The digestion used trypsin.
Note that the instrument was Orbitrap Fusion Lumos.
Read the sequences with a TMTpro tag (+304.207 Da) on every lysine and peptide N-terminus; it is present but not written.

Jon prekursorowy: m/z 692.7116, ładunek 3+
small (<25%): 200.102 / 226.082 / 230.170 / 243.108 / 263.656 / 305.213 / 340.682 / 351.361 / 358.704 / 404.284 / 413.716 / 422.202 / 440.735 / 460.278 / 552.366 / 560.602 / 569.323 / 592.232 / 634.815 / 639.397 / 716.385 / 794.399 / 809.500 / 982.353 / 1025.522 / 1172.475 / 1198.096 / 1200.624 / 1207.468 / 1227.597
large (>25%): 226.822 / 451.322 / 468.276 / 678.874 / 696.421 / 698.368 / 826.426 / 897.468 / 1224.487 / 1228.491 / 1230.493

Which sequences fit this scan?
YTEQAQNQIGSTK
Probability correct: 0.99
Also possible: n/a

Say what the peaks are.
whole tag	305.213
y1	451.322
y6-H2O^2+	460.278
b1	468.276
y2	552.366
b2	569.323
y3	639.397
y4	696.421
b3	698.368
y5	809.500
b4	826.426
b5	897.468
b6	1025.522

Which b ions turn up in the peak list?
b1, b2, b3, b4, b5 and b6.

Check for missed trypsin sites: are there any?
No missed cleavages.

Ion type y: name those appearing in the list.
y1, y2, y3, y4 and y5.

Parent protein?
Fe-S oxidoreductase (Bd1940, Q6MLR6), residues 367 to 379.